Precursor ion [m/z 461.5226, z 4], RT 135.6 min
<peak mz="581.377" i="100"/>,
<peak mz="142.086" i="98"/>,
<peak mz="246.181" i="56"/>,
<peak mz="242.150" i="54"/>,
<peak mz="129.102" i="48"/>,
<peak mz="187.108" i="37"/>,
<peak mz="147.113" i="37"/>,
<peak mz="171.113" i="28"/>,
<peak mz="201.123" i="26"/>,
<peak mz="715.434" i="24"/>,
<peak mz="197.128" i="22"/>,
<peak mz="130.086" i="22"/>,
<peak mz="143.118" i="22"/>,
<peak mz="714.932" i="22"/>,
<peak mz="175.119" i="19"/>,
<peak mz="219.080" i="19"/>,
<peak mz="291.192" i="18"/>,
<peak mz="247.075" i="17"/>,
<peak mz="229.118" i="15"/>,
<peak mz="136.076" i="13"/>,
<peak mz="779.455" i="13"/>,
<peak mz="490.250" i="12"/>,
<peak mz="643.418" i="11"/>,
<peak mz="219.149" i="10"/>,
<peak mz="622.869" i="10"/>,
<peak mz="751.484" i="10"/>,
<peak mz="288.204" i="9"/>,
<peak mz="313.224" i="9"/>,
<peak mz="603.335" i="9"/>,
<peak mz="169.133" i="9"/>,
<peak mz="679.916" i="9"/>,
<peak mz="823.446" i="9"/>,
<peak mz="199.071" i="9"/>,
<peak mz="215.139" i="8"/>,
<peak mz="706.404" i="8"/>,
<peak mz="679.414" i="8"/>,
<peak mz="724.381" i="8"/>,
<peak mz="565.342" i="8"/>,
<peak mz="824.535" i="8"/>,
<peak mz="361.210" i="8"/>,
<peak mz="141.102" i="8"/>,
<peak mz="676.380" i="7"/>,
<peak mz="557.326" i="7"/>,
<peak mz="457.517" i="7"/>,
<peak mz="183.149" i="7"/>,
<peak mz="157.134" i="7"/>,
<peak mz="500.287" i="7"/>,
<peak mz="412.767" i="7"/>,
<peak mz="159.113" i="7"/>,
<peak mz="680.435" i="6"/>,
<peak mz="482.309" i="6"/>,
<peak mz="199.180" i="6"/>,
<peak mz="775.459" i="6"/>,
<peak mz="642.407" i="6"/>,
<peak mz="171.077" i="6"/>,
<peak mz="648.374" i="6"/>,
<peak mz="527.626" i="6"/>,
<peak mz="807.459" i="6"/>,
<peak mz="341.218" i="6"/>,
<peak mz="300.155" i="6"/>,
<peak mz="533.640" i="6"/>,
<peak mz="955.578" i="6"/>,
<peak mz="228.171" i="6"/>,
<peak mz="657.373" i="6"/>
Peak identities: 147.113 -> y1 | 246.181 -> y2 | 490.250 -> y4 | 603.335 -> y5 | 622.869 -> y10^2 | 679.414 -> y11^2 | 714.932 -> y12^2 | 779.455 -> y13^2 | 129.102 -> y1-18 | 130.086 -> y1-17 | 228.171 -> y2-18 | 557.326 -> y9-18^2 | 159.113 -> a1 | 300.155 -> internal VEA | 679.916 -> y11^2 iso1 | 715.434 -> y12^2 iso1
ID: K(+58.01)VEAIIRPFKLDEVK - 0.75

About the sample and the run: Recorded for this sample: organism: Synechococcus; treatment: cyanophage infection. Protein digestion was performed with trypsin. Precursors were fragmented using HCD; instrument: Q Exactive.